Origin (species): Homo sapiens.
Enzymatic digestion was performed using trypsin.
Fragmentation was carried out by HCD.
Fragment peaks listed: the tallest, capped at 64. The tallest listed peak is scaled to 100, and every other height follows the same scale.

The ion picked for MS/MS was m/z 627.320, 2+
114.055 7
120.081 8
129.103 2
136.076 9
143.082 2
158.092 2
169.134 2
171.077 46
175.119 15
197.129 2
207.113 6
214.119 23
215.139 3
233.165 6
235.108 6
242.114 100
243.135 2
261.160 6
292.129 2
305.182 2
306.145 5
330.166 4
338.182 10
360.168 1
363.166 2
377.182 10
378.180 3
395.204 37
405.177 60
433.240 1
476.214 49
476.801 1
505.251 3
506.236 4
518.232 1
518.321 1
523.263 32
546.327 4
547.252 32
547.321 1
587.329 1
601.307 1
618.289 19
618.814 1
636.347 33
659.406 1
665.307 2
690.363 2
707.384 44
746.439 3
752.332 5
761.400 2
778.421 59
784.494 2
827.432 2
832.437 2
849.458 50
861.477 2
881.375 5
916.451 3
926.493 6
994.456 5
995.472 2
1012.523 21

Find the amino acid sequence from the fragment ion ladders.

A neutral mass of 1252.625 Da follows from the precursor at m/z 627.320 with charge 2+.

We read the y series from the C-terminus, starting from water plus a proton (19.018):
y1 175.119: +156.101 = R
y2 338.182: +163.063 = Y
y3 395.204: +57.022 = G
y4 523.263: +128.059 = Q
y5 636.347: +113.084 = L/I
y6 707.384: +71.037 = A
y7 778.421: +71.037 = A
y8 849.458: +71.037 = A
y9 1012.523: +163.065 = Y
MH+ exceeds the last y ion by 241.11, corresponding to residues not identified by this step

Start at 1.007 (a proton) and follow the b series from the N-terminus:
b1 114.055: +113.048 = A with the terminal +42.01
b2 171.077: +57.022 = G
b3 242.114: +71.037 = A
b4 405.177: +163.063 = Y
b5 476.214: +71.037 = A
b6 547.252: +71.038 = A
b7 618.289: +71.037 = A
b(n) 916.451: +298.162 = residues not identified by this step
Step from the last b ion to MH+ less water: 319.17 = maybe R + Y; order not shown

The spectrum is assigned to (ac)-AGAYAAALQGYR, calculated mass 1252.620 Da. Caveat: nothing in these steps tells L from I.

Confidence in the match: 0.99
Peak assignments: b1 114.06 | Y immonium 136.08 | a2 143.08 | y1-NH3 158.09 | b2 171.08 | y1 175.12 | internal AY-CO 207.11 | a3 214.12 | internal AY 235.11 | b3 242.11 | internal GAY 292.13 | internal AYA 306.15 | y2 338.18 | internal GAYA 363.17 | a4 377.18 | y3-NH3 378.18 | y3 395.20 | b4 405.18 | b5 476.21 | y4-H2O 505.25 | y4-NH3 506.24 | y4 523.26 | b6 547.25 | b7 618.29 | y5 636.35 | y6-NH3 690.36 | y6 707.38 | y7-NH3 761.40 | y7 778.42 | y8-NH3 832.44 | y8 849.46 | b10 916.45 | y9 1012.52